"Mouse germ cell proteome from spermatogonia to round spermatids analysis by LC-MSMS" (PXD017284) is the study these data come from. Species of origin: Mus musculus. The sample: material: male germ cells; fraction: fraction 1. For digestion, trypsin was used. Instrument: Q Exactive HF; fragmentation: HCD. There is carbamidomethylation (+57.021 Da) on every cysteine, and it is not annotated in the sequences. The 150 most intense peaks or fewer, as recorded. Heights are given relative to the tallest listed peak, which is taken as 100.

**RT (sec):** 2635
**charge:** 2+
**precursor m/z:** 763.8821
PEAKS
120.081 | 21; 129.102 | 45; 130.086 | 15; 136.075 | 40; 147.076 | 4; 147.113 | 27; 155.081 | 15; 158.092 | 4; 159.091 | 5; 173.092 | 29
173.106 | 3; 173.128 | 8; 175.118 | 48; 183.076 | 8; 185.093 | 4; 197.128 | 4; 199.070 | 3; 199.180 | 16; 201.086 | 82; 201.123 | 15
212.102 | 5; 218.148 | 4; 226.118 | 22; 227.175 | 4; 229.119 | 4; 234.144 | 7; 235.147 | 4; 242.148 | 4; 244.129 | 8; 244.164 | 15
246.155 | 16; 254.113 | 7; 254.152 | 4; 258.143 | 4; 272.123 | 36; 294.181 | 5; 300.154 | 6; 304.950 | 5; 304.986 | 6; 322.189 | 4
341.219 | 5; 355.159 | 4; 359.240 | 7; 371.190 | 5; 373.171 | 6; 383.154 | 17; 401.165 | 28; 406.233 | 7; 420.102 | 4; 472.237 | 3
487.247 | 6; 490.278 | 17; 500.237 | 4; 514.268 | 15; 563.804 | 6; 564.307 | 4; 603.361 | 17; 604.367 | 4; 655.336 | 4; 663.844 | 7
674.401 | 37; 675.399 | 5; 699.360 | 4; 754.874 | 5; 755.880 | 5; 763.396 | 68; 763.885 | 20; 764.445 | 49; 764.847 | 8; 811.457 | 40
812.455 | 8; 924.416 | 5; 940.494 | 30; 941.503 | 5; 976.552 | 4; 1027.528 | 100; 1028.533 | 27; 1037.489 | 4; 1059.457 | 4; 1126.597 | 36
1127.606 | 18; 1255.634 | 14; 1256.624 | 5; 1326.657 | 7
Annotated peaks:
175.118 y1
246.155 y2
359.240 y3
490.278 y4
603.361 y5
674.401 y6
811.457 y7
406.233 y7 2+
940.494 y8
1027.528 y9
514.268 y9 2+
1126.597 y10
563.804 y10 2+
1255.634 y11
663.844 y12 2+
699.360 y13 2+
201.086 b2
272.123 b3
401.165 b4
500.237 b5
1037.489 b10
158.092 y1-NH3
655.336 y12-NH3 2+
183.076 b2-H2O
254.113 b3-H2O
383.154 b4-H2O
173.092 a2
244.129 a3
373.171 a4
472.237 a5
754.874 parent-H2O 2+
763.885 parent 2+
201.123 internal EV-CO
229.119 internal EV
300.154 internal AEV
322.189 internal HAI
371.190 internal AAEV
564.307 y10 2+ 13C
604.367 y5 13C
675.399 y6 13C
812.455 y7 13C
941.503 y8 13C
1028.533 y9 13C
1127.606 y10 13C
What it could be:
1. EAAEVSEHAIMLAR | high, 99%
Modifications: none
Error: -4.1 ppm
Bonds covered: 13 of 13
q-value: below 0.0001
Species: Mus musculus